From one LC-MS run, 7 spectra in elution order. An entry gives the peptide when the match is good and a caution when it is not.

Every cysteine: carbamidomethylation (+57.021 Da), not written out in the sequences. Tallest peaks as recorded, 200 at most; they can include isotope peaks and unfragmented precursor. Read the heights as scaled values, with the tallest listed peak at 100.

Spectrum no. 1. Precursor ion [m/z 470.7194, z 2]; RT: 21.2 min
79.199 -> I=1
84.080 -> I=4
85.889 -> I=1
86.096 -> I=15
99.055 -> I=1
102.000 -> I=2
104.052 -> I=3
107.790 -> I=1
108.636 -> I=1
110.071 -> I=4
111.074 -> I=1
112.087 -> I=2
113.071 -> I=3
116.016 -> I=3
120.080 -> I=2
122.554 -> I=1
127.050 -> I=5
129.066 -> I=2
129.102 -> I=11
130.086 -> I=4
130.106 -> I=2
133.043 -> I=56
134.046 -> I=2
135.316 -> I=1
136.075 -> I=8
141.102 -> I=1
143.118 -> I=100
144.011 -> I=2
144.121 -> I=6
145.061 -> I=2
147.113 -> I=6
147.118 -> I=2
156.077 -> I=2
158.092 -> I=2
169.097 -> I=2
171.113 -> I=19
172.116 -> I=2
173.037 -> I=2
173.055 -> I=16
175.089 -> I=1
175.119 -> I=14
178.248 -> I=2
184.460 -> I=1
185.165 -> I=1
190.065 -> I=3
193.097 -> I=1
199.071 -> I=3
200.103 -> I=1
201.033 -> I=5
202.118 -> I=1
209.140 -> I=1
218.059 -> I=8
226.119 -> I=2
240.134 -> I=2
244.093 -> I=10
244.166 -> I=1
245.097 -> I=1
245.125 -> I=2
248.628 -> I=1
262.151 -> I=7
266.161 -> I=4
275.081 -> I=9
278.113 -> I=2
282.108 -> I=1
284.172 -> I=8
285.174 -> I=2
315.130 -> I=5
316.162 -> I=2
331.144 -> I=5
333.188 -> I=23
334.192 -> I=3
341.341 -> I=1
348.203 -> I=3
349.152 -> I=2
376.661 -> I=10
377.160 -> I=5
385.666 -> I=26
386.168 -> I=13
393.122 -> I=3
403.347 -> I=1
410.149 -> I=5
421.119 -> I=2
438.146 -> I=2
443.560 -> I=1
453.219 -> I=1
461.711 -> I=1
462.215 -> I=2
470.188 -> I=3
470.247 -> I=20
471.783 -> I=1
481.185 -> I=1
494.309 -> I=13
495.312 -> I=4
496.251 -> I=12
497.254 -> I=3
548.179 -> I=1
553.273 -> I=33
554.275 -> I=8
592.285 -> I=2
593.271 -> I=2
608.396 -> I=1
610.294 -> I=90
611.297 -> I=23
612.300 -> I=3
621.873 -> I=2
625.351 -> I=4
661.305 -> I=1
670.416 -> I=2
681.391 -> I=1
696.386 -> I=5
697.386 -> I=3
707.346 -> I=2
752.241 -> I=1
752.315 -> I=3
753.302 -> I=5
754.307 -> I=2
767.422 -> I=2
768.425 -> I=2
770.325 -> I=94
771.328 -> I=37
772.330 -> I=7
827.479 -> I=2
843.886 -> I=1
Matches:
* GICGGYASR	firm
Chemical formula: C38H61N13O13S
Mass error: +1.1 ppm
Bonds covered: 7 of 8
Assigned peaks: 143.118 a2+, 770.325 y7+, 610.294 y6+, 133.043 imm(C(cam)), 771.328 y7+ isotope, 553.273 y5+, 385.666 y7++, 611.297 y6+ isotope, 333.188 y3+, 171.113 b2+, 86.096 imm(L/I), 175.119 y1+, 386.168 y7++ isotope, 496.251 y4+, 376.661 y7-H2O++, 275.081 int(CGG), 136.075 imm(Y), 218.059 int(CG), 554.275 y5+ isotope, 262.151 y2+, 772.330 y7+ 2nd isotope, 144.121 a2+ isotope, 377.160 y7-H2O++ isotope, 331.144 b3+, 753.302 y7-NH3+, 497.254 y4+ isotope, 612.300 y6+ 2nd isotope, 334.192 y3+ isotope, 190.065 int(CG-CO), 752.315 y7-H2O+, 316.162 y3-NH3+, 158.092 y1-NH3+, 245.125 y2-NH3+, 278.113 int(GGY), 592.285 y6-H2O+, 754.307 y7-NH3+ isotope, 349.152 int(GGYA), 438.146 int(CGGY), 112.087 imm(R-NH3), 593.271 y6-NH3+, 172.116 b2+ isotope, 134.046 imm(C(cam)) isotope, 461.711 precursor-H2O++, 248.628 y4++

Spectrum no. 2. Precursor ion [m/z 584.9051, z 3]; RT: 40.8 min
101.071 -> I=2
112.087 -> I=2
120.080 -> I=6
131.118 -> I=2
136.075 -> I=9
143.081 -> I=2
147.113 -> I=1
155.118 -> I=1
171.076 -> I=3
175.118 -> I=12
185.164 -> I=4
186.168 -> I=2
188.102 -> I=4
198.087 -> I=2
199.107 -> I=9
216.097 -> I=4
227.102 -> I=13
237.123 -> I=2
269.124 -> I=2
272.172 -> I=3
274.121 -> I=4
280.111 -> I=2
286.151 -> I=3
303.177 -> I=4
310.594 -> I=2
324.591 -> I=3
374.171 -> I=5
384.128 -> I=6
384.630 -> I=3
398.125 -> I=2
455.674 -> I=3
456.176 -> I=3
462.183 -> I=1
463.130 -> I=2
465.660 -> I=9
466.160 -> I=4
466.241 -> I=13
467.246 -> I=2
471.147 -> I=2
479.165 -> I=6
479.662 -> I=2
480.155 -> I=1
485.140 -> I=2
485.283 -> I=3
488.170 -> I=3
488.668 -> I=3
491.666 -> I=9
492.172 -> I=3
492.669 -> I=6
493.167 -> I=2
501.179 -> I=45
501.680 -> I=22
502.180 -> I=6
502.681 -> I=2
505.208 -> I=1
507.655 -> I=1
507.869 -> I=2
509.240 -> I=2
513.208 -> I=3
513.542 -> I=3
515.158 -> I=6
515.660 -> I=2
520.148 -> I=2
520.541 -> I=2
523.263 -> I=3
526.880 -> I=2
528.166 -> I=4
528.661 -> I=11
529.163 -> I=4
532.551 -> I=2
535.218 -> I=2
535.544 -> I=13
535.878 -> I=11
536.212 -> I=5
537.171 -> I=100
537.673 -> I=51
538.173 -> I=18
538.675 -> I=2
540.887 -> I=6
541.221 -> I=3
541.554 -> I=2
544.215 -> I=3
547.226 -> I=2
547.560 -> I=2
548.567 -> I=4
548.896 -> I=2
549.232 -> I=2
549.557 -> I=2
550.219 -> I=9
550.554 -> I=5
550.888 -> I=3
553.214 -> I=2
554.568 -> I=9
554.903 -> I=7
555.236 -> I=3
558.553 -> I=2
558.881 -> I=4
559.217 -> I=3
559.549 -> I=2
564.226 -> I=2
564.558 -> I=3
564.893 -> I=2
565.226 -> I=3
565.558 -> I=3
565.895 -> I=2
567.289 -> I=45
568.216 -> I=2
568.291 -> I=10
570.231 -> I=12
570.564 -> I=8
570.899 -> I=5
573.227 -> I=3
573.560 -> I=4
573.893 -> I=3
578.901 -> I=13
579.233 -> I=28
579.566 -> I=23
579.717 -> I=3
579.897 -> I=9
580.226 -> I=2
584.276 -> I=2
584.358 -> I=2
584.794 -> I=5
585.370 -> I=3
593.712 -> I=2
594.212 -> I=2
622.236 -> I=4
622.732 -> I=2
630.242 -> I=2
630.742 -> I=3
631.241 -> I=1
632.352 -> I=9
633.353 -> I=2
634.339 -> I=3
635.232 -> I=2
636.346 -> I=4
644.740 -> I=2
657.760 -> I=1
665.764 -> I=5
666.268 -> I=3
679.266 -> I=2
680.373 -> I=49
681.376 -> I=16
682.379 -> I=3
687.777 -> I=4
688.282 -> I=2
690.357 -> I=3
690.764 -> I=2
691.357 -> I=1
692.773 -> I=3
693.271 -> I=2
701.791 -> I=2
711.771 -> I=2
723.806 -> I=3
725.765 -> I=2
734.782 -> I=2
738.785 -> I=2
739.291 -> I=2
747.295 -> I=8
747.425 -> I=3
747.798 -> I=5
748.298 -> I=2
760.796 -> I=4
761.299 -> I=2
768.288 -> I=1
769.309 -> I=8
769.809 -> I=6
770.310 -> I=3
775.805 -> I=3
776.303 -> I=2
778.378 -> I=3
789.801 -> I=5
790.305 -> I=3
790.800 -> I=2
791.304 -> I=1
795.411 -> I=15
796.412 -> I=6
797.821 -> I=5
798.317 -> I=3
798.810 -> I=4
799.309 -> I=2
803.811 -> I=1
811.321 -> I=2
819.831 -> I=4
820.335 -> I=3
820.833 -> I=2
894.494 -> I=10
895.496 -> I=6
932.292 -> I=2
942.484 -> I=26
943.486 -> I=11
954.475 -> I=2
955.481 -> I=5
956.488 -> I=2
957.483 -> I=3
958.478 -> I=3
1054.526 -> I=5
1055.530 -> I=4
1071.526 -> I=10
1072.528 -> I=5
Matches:
* NTYACFYDITYQR, carrying a calcium ion in place of two protons (+37.947 Da) at an undetermined site	good
Assigned peaks: 680.373 y5+, 567.289 y4+, 579.233 precursor-NH3+++, 579.566 precursor-NH3+++ isotope, 681.376 y5+ isotope, 578.901 precursor-H2O+++, 466.241 y3+, 175.118 y1+, 568.291 y4+ isotope, 136.075 imm(Y), 579.897 precursor-NH3+++ 2nd isotope, 769.309 y11++, 120.080 imm(F), 769.809 y11++ isotope, 216.097 b2+, 819.831 y12++, 687.777 y10++, 303.177 y2+, 188.102 a2+, 760.796 y11-NH3++, 682.379 y5+ 2nd isotope, 820.335 y12++ isotope, 513.208 y11+++, 286.151 y2-NH3+, 770.310 y11++ 2nd isotope, 513.542 y11+++ isotope, 811.321 y12-NH3++, 198.087 b2-H2O+, 467.246 y3+ isotope, 739.291 b6-H2O+, 679.266 y10-NH3++, 112.087 imm(R-NH3), 688.282 y10++ isotope, 820.833 y12++ 2nd isotope, 580.226 precursor-NH3+++ 3rd isotope, 761.299 y11-NH3++ isotope, 101.071 imm(Q)

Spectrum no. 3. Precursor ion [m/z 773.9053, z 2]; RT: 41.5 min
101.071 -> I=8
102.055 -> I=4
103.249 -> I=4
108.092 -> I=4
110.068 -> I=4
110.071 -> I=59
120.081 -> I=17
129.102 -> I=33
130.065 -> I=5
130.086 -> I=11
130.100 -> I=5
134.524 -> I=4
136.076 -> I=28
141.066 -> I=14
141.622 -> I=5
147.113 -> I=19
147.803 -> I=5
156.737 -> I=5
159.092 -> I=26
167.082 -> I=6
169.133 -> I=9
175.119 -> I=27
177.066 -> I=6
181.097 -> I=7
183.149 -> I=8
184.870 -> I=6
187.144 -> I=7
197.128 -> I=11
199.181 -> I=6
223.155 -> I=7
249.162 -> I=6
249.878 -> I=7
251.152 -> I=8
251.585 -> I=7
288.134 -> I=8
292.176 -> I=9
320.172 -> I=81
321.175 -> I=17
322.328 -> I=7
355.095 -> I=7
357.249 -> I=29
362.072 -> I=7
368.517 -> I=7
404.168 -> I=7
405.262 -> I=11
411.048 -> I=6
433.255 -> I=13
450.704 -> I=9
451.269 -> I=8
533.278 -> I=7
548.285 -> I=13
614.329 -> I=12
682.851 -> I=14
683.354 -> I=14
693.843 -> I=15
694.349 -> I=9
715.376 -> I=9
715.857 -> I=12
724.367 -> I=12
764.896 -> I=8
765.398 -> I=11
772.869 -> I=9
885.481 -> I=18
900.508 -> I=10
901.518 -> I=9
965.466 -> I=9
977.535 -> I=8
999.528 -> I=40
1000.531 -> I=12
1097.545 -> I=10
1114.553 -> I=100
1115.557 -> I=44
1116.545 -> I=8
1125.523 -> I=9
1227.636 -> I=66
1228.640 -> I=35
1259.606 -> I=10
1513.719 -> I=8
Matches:
* (+26)-VGHLDNGLTYYIR	fair
Assigned peaks: 1114.553 y9+, 320.172 b3+, 1227.636 y10+, 110.071 imm(H), 1115.557 y9+ isotope, 999.528 y8+, 1228.640 y10+ isotope, 136.076 imm(Y), 175.119 y1+, 885.481 y7+, 321.175 b3+ isotope, 683.354 y11++ isotope, 682.851 y11++, 433.255 b4+, 548.285 b5+, 1000.531 y8+ isotope, 614.329 y4+, 765.398 precursor-NH3++, 405.262 a4+, 1259.606 b11+, 715.376 y5+, 292.176 a3+, 764.896 precursor-H2O++, 451.269 y3+, 251.152 int(HL), 223.155 int(HL-CO)

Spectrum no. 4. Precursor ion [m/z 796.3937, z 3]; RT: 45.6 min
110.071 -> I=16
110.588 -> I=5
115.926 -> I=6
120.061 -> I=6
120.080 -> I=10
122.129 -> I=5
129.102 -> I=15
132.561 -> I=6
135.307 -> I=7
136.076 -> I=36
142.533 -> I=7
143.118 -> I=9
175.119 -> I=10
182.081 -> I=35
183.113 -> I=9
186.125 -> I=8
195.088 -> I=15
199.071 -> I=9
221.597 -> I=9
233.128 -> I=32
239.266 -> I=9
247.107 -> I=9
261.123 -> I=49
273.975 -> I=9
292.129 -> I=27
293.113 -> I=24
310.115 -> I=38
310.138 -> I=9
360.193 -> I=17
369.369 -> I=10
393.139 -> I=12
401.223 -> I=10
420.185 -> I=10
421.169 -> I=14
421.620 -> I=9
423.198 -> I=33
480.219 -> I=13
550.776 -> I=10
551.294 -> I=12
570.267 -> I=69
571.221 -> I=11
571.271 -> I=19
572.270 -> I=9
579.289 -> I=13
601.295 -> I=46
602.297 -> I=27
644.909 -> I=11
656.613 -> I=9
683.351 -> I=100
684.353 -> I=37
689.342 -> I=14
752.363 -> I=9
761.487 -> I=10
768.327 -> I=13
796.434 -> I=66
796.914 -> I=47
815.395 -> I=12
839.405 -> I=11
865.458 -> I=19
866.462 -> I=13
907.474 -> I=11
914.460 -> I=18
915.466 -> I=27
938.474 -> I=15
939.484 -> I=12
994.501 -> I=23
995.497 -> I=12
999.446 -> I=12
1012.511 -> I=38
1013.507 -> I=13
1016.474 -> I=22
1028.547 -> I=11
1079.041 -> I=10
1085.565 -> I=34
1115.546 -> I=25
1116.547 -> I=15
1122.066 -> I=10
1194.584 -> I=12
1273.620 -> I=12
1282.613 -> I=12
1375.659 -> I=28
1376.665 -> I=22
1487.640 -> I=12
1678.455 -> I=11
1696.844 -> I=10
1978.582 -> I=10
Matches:
* GHDIFILSEPYVEVNHVQQY	firm
Chemical formula: C110H159N27O33
Mass error: -0.0 ppm
Bonds covered: 10 of 19
Assigned peaks: 683.351 b6+, 570.267 b5+, 261.123 int(PY), 1012.511 b9+, 310.115 b3+, 684.353 b6+ isotope, 136.076 imm(Y), 182.081 y1+, 423.198 b4+, 233.128 int(PY-CO), 1375.659 y11+, 292.129 y2-H2O+, 1115.546 y9+, 293.113 y2-NH3+, 994.501 b9-H2O+, 1376.665 y11+ isotope, 1016.474 y8+, 571.271 b5+ isotope, 865.458 b8-H2O+, 360.193 int(PYV), 110.071 imm(H), 195.088 b2+, 1116.547 y9+ isotope, 421.169 y3-NH3+, 866.462 b8-H2O+ isotope, 480.219 int(EVNH), 1013.507 b9+ isotope, 995.497 b9-H2O+ isotope, 999.446 y8-NH3+, 420.185 y3-H2O+, 120.080 imm(F), 572.270 b5+ 2nd isotope, 310.138 y2+

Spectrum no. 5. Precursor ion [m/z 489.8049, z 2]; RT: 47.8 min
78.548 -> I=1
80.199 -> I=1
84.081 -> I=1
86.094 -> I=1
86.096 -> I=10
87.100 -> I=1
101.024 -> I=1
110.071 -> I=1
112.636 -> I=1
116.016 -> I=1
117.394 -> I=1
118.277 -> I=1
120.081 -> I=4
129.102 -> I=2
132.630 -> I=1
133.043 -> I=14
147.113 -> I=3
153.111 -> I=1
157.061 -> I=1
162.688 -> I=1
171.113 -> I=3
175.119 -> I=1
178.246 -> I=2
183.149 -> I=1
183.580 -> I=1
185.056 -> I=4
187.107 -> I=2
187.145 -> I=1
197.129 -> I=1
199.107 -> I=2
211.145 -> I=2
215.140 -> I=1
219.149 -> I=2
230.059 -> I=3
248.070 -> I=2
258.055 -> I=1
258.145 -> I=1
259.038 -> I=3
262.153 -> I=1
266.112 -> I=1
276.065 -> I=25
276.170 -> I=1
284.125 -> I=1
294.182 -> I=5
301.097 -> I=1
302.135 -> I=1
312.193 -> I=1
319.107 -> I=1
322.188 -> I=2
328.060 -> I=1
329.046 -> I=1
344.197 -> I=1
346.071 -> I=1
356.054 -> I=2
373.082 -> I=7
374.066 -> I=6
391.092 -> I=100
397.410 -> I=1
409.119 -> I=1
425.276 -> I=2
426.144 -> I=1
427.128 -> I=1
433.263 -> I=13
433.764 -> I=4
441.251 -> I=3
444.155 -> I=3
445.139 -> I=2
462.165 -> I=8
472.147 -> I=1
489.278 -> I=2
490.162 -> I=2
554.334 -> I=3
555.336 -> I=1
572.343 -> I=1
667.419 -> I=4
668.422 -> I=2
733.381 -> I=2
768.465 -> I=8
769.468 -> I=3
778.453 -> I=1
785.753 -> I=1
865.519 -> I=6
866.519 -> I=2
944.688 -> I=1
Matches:
* IPTILFFK	firm
Chemical formula: C51H79N9O10
Mass error: +0.3 ppm
Bonds covered: 7 of 7
Assigned peaks: 433.263 y7++, 86.096 imm(L/I), 768.465 y6+, 865.519 y7+, 294.182 y2+, 120.081 imm(F), 433.764 y7++ isotope, 667.419 y5+, 147.113 y1+, 554.334 y4+, 769.468 y6+ isotope, 441.251 y3+, 866.519 y7+ isotope, 668.422 y5+ isotope, 129.102 y1-H2O+, 425.276 b4+, 211.145 b2+, 555.336 y4+ isotope, 183.149 a2+, 572.343 int(PTILF), 84.081 imm(K-NH3), 87.100 imm(L/I) isotope, 312.193 b3+, 276.170 y2-H2O+

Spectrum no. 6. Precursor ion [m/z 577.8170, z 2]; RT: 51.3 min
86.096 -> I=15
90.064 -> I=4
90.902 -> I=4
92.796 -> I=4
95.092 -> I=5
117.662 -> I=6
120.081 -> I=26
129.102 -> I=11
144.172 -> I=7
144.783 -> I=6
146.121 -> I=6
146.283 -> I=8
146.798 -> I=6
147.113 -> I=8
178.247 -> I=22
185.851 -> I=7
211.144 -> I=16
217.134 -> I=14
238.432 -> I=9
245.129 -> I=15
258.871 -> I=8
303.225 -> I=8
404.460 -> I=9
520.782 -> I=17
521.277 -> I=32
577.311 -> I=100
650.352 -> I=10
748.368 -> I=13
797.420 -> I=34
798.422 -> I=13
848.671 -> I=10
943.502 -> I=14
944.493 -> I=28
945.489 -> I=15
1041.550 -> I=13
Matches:
* LPFFQN(deam)IFK	fair
* LPFFQ(deam)NIFK	speculative
Localization is not certain.
Assigned peaks (top candidate): 797.420 y6+, 521.277 y8++, 944.493 y7+, 120.081 imm(F), 211.144 b2+, 86.096 imm(L/I), 245.129 int(PF), 945.489 y7+ isotope, 217.134 int(PF-CO), 798.422 y6+ isotope, 1041.550 y8+, 748.368 b6+, 129.102 y1-H2O+, 650.352 y5+, 147.113 y1+

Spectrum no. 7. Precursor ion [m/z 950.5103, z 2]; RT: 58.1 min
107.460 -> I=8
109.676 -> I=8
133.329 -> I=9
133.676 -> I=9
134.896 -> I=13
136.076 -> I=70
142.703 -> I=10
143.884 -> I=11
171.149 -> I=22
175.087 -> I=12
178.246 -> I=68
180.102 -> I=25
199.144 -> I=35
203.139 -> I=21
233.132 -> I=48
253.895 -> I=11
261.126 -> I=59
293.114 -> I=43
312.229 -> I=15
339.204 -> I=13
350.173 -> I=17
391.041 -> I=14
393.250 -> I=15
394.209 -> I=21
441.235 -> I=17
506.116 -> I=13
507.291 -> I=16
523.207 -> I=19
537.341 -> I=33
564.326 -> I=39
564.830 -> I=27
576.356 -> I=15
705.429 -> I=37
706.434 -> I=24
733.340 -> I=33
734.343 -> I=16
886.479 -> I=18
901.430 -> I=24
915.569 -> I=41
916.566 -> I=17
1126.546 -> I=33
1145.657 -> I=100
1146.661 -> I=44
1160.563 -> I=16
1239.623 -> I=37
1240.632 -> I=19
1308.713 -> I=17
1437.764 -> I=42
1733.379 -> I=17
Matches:
* VVIGPAPAPITEYELM(ox)IA	firm
Chemical formula: C88H142N18O26S
Mass error: -0.2 ppm
Bonds covered: 10 of 17
Assigned peaks: 1145.657 b12+, 136.076 imm(Y), 1146.661 b12+ isotope, 1437.764 b14+, 915.569 b10+, 705.429 b8+, 199.144 b2+, 537.341 b6+, 733.340 int(PITEYE), 706.434 b8+ isotope, 171.149 a2+, 203.139 y2+, 523.207 int(TEYE), 441.235 int(PITE), 916.566 b10+ isotope, 350.173 y3+, 1308.713 b13+, 734.343 int(PITEYE) isotope, 312.229 b3+, 339.204 int(IGPA)

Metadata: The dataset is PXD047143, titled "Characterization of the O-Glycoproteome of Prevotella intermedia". The sample was obtained from Prevotella intermedia ATCC 25611 = DSM 20706. Conditions of this sample: strain: ATCC 25611. Digested with trypsin. Acquired on Orbitrap Fusion Lumos.